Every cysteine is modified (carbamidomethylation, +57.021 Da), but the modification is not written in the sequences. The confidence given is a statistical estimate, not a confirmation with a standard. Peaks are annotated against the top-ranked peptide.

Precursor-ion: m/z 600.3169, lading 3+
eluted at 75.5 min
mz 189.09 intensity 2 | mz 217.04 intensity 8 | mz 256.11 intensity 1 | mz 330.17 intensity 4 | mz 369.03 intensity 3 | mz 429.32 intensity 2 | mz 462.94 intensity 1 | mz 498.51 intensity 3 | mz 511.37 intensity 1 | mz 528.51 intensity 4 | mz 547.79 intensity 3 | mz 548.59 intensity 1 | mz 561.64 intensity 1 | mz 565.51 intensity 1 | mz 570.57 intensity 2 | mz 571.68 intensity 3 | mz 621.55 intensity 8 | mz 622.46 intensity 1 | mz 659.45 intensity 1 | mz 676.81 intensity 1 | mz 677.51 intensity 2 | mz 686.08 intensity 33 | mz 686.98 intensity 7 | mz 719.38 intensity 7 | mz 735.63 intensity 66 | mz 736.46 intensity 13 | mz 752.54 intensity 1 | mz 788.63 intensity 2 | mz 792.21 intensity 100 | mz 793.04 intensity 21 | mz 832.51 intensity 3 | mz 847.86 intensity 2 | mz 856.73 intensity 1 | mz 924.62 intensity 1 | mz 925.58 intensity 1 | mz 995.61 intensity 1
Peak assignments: a2 = 189.09 | b2 = 217.04 | b3 = 330.17 | y9(2+) = 498.51 | y14(3+) = 528.51 | y10(2+) = 547.79 | y15(3+) = 571.68 | y11(2+) = 621.55 | y12(2+) = 686.08 | y13(2+) = 735.63 | y14(2+) = 792.21 | y9 = 995.61
Suggested sequence: SEIVEFVAGDQINHLK
Posterior probability: 99%
Modified residues: none
Chemical formula: C80H127N21O26
Intensity explained: 74%
Bond coverage: 7 of 15
Observed mass: 1797.929 Da
Order taken from the database: A8-K16

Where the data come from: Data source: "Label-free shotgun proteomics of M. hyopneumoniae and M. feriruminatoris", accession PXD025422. Species in the dataset: Mesomycoplasma hyopneumoniae 232 and Mycoplasma feriruminatoris. Proteins were proteolysed with trypsin. Spectra from LTQ Orbitrap Velos, fragmentation method CID. Low-resolution MS/MS; allow 0.5 m/z on fragment masses.